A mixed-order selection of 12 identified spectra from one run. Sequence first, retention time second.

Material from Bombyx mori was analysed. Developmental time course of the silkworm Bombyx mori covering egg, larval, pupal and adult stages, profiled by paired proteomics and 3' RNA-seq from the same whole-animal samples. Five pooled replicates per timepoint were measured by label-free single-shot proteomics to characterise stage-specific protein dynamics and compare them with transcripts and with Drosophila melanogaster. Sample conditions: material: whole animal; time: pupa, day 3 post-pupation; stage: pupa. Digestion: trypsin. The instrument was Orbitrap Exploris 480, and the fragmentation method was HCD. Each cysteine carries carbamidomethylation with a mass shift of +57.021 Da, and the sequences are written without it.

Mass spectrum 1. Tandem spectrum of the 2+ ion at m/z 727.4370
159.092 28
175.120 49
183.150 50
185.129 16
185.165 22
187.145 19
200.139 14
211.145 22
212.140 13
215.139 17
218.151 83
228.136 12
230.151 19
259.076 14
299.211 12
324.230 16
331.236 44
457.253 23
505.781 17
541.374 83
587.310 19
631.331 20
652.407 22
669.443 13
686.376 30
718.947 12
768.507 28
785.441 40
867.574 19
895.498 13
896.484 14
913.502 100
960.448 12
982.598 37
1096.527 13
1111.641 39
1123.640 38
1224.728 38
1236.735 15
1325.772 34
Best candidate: KTLEDVVQPIIAK
Certainty: confident
Interpreted peaks: 218.151 y(2) | 331.236 y(3) | 541.374 y(5) | 768.507 y(7) | 867.574 y(8) | 982.598 y(9) | 1111.641 y(10) | 1224.728 y(11) | 1325.772 y(12) | 230.151 b(2) | 587.310 b(5) | 686.376 b(6) | 785.441 b(7) | 913.502 b(8) | 457.253 b(8)^2+ | 505.781 b(9)^2+ | 1123.640 b(10) | 1236.735 b(11) | 200.139 y(2)-18 | 652.407 y(6)-17 | 212.140 b(2)-18 | 895.498 b(8)-18 | 896.484 b(8)-17 | 183.150 internal-PI-28 | 185.129 internal-IA | 187.145 internal-TL-28 | 211.145 internal-PI | 215.139 internal-TL | 228.136 internal-VQ | 324.230 internal-PII
tR = 80.4 min

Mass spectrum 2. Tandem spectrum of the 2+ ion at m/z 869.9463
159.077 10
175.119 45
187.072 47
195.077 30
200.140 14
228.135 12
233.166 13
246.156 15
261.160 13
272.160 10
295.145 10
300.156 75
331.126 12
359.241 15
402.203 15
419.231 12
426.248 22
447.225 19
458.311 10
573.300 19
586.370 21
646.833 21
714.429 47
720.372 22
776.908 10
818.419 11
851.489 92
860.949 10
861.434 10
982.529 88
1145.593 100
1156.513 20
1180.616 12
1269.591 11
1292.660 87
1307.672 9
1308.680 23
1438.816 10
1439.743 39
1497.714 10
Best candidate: GELFFYMHQQVIAR
Certainty: probable
Interpreted peaks: 175.119 y(1) | 246.156 y(2) | 359.241 y(3) | 458.311 y(4) | 586.370 y(5) | 714.429 y(6) | 851.489 y(7) | 426.248 y(7)^2+ | 982.529 y(8) | 1145.593 y(9) | 573.300 y(9)^2+ | 1292.660 y(10) | 646.833 y(10)^2+ | 1439.743 y(11) | 720.372 y(11)^2+ | 776.908 y(12)^2+ | 187.072 b(2) | 300.156 b(3) | 447.225 b(4) | 159.077 a(2) | 272.160 a(3) | 419.231 a(4) | 861.434 p-17^2+ | 200.140 internal-QV-28 | 228.135 internal-QV | 233.166 internal-LF-28 | 261.160 internal-LF | 295.145 internal-FF
tR = 88.7 min

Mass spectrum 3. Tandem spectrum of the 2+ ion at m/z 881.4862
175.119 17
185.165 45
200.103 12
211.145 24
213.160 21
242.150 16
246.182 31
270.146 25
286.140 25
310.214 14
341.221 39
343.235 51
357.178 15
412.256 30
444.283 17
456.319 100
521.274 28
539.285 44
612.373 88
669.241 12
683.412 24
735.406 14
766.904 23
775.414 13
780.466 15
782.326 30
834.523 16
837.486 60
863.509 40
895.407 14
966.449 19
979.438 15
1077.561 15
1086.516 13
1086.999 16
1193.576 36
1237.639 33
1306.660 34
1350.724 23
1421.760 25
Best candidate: LVQALCNEHQIPLVK
Certainty: confident
Interpreted peaks: 246.182 y(2) | 456.319 y(4) | 834.523 y(7) | 1237.639 y(10) | 1350.724 y(11) | 1421.760 y(12) | 775.414 y(13)^2+ | 213.160 b(2) | 341.221 b(3) | 412.256 b(4) | 1193.576 b(10) | 1306.660 b(11) | 766.904 y(13)-17^2+ | 185.165 a(2) | 200.103 internal-QA | 211.145 internal-IP | 242.150 internal-QI | 310.214 internal-PLV
tR = 73.1 min

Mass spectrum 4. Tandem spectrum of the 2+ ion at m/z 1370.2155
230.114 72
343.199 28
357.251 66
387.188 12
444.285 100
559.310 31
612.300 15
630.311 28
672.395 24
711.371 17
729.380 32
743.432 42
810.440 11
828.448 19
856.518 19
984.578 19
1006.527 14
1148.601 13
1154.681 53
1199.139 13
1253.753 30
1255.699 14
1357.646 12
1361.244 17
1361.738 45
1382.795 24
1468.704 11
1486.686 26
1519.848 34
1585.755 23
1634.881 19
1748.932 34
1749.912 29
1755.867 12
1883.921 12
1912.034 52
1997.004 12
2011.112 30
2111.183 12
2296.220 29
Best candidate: TQLTGEVVYNDHEVGLQIALDSPIK
Certainty: confident
Interpreted peaks: 357.251 y(3) | 444.285 y(4) | 559.310 y(5) | 672.395 y(6) | 743.432 y(7) | 856.518 y(8) | 984.578 y(9) | 1154.681 y(11) | 1253.753 y(12) | 1382.795 y(13) | 1519.848 y(14) | 1634.881 y(15) | 1748.932 y(16) | 1148.601 y(21)^2+ | 230.114 b(2) | 343.199 b(3) | 630.311 b(6) | 729.380 b(7) | 828.448 b(8) | 1357.646 b(12) | 1486.686 b(13) | 1585.755 b(14) | 1755.867 b(16) | 1883.921 b(17) | 1997.004 b(18) | 612.300 b(6)-18 | 711.371 b(7)-18 | 810.440 b(8)-18 | 387.188 internal-TGEV
tR = 102.2 min

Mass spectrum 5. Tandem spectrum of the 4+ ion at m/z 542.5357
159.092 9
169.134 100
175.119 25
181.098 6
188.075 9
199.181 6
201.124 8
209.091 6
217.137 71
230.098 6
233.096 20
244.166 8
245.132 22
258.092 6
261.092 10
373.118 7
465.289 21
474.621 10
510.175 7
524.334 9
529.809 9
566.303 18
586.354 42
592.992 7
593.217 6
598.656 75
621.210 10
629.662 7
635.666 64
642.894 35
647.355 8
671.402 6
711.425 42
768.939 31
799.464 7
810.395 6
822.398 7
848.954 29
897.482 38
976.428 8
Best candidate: LMEPCDHILEIQFPLRR
Certainty: confident
Interpreted peaks: 175.119 y(1) | 465.289 y(7)^2+ | 529.809 y(8)^2+ | 586.354 y(9)^2+ | 642.894 y(10)^2+ | 711.425 y(11)^2+ | 474.621 y(11)^3+ | 768.939 y(12)^2+ | 848.954 y(13)^2+ | 566.303 y(13)^3+ | 897.482 y(14)^2+ | 598.656 y(14)^3+ | 245.132 b(2) | 524.334 y(4)-17 | 671.402 y(5)-17 | 799.464 y(6)-17 | 217.137 a(2) | 230.098 internal-PC-28 | 233.096 internal-ME-28 | 258.092 internal-PC | 261.092 internal-ME | 373.118 internal-PCD | 510.175 internal-PCDH
tR = 97.4 min

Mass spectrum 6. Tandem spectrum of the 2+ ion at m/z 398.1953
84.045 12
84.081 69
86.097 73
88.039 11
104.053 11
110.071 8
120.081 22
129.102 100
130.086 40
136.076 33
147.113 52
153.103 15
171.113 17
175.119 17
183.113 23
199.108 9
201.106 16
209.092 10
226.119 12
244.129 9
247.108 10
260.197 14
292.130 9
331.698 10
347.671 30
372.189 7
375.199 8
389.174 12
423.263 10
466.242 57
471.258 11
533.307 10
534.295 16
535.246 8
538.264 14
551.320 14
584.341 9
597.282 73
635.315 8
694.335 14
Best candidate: TPMGSFR
Certainty: confident
Interpreted peaks: 175.119 y(1) | 466.242 y(4) | 597.282 y(5) | 694.335 y(6) | 347.671 y(6)^2+ | 199.108 b(2) | 171.113 a(2) | 292.130 internal-GSF | 104.053 imm(M) | 120.081 imm(F)
tR = 41.6 min

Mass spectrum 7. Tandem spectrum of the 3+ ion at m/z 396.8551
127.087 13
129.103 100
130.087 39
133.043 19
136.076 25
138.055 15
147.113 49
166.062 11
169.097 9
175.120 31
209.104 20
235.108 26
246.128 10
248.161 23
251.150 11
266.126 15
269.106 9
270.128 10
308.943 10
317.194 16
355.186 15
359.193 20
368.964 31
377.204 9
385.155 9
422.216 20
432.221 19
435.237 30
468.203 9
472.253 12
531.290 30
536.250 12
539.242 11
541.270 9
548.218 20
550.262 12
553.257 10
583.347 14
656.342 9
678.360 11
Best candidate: AMHQACIETK
Certainty: confident
Interpreted peaks: 147.113 y(1) | 248.161 y(2) | 377.204 y(3) | 468.203 b(4) | 539.242 b(5) | 129.103 y(1)-18 | 130.087 y(1)-17 | 359.193 y(3)-18 | 550.262 y(9)-18^2+ | 133.043 imm(C(cam))
tR = 26.4 min

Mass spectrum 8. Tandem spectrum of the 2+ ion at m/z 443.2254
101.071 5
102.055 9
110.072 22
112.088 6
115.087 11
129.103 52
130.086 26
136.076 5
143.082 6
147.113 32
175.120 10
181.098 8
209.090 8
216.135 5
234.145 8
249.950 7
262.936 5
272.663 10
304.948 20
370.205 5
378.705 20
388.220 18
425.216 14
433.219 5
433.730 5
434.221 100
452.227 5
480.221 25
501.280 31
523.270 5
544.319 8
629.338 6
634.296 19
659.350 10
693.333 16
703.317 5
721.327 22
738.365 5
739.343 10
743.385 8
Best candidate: EPDRPGSK
Certainty: confident
Interpreted peaks: 147.113 y(1) | 234.145 y(2) | 388.220 y(4) | 544.319 y(5) | 272.663 y(5)^2+ | 659.350 y(6) | 378.705 y(7)^2+ | 739.343 b(7) | 129.103 y(1)-18 | 130.086 y(1)-17 | 216.135 y(2)-18 | 209.090 b(2)-18 | 480.221 b(4)-18 | 634.296 b(6)-18 | 721.327 b(7)-18 | 102.055 a(1) | 434.221 p-18^2+ | 112.088 imm(R-17)
tR = 14.7 min

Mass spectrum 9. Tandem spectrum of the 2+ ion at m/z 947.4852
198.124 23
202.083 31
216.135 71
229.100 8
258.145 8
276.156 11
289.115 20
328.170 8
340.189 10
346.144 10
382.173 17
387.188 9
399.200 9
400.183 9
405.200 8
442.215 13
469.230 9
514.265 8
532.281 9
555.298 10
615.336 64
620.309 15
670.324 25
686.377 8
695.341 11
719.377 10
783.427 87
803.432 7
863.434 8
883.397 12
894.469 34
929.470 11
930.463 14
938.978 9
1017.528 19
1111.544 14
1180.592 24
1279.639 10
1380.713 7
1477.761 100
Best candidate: SNSKPSLYAYPAPLEEK
Certainty: confident
Interpreted peaks: 276.156 y(2) | 405.200 y(3) | 615.336 y(5) | 686.377 y(6) | 783.427 y(7) | 1017.528 y(9) | 1180.592 y(10) | 1380.713 y(12) | 1477.761 y(13) | 803.432 y(14)^2+ | 202.083 b(2) | 289.115 b(3) | 514.265 b(5) | 1111.544 b(10) | 1279.639 b(12) | 258.145 y(2)-18 | 387.188 y(3)-18 | 929.470 y(8)-17 | 399.200 b(4)-18 | 400.183 b(4)-17 | 930.463 b(9)-18 | 938.978 p-17^2+ | 198.124 internal-SK-18 | 216.135 internal-SK | 340.189 internal-PLE | 469.230 internal-PLEE | 532.281 internal-PSLYA | 695.341 internal-PSLYAY
tR = 69.2 min

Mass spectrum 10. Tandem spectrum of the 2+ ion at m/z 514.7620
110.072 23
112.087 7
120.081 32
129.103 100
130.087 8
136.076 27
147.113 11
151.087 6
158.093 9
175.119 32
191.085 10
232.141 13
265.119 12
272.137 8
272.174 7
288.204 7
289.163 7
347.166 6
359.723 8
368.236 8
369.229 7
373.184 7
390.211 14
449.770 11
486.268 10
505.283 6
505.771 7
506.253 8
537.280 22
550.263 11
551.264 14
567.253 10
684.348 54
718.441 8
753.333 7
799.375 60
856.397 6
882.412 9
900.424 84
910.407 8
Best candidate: KTDFFTGGR
Certainty: confident
Interpreted peaks: 175.119 y(1) | 232.141 y(2) | 289.163 y(3) | 390.211 y(4) | 537.280 y(5) | 684.348 y(6) | 799.375 y(7) | 900.424 y(8) | 158.093 y(1)-17 | 272.137 y(3)-17 | 373.184 y(4)-17 | 882.412 y(8)-18 | 506.253 p-17^2+ | 112.087 imm(R-17) | 120.081 imm(F)
tR = 43.4 min

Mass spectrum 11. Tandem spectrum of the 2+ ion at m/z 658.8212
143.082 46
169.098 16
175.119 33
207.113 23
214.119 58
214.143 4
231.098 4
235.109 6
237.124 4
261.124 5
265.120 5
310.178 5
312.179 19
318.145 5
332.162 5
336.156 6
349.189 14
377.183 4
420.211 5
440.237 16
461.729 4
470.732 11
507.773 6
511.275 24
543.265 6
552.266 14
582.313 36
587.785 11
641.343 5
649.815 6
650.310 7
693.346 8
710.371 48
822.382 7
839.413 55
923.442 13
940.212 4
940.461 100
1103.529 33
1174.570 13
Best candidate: AAAYTEQAAQHR
Certainty: confident
Interpreted peaks: 175.119 y(1) | 312.179 y(2) | 440.237 y(3) | 511.275 y(4) | 582.313 y(5) | 710.371 y(6) | 839.413 y(7) | 420.211 y(7)^2+ | 940.461 y(8) | 470.732 y(8)^2+ | 1103.529 y(9) | 552.266 y(9)^2+ | 1174.570 y(10) | 587.785 y(10)^2+ | 143.082 b(2) | 214.119 b(3) | 377.183 b(4) | 693.346 y(6)-17 | 822.382 y(7)-17 | 923.442 y(8)-17 | 461.729 y(8)-18^2+ | 543.265 y(9)-18^2+ | 349.189 a(4) | 649.815 p-18^2+ | 650.310 p-17^2+ | 207.113 internal-AY-28 | 231.098 internal-TE | 235.109 internal-AY | 237.124 internal-YT-28 | 265.120 internal-YT | 318.145 internal-AYT-18 | 336.156 internal-AYT
tR = 24.1 min

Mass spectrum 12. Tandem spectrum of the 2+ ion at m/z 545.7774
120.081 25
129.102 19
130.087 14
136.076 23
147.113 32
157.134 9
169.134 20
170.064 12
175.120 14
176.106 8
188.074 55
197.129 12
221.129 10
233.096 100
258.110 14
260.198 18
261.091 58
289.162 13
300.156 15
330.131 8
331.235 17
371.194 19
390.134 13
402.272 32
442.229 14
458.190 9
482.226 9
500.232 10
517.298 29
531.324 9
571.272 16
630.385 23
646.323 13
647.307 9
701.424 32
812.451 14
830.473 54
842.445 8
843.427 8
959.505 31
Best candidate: MEEALDAAIK
Certainty: confident
Interpreted peaks: 147.113 y(1) | 260.198 y(2) | 331.235 y(3) | 402.272 y(4) | 517.298 y(5) | 630.385 y(6) | 701.424 y(7) | 830.473 y(8) | 959.505 y(9) | 261.091 b(2) | 390.134 b(3) | 129.102 y(1)-18 | 130.087 y(1)-17 | 812.451 y(8)-18 | 233.096 a(2) | 258.110 internal-DAA | 300.156 internal-ALD | 330.131 internal-EEA | 371.194 internal-ALDA
tR = 60.6 min